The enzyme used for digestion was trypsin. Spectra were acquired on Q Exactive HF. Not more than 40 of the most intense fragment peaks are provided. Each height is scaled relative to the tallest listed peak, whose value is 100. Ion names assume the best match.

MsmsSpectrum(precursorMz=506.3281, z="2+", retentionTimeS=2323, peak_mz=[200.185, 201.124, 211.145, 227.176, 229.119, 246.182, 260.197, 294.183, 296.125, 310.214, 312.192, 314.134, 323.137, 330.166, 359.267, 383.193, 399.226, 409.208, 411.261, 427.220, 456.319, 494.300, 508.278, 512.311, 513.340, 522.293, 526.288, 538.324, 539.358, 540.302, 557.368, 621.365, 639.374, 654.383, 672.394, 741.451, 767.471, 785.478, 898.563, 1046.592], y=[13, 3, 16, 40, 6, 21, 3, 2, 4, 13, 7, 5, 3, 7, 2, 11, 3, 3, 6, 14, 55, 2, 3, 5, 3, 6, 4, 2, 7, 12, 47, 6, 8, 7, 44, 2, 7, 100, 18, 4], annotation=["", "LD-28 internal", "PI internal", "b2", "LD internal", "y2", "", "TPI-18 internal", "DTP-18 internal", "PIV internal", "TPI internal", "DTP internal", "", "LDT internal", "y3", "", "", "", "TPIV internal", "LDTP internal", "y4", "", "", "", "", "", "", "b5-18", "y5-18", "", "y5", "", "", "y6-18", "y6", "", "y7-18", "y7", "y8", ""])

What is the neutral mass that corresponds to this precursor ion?
From (m/z − 1.00728) × 2 we get 1010.642 Da.

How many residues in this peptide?
Residue count: 9.

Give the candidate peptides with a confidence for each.
- LLLDTPIVK - secure, 99%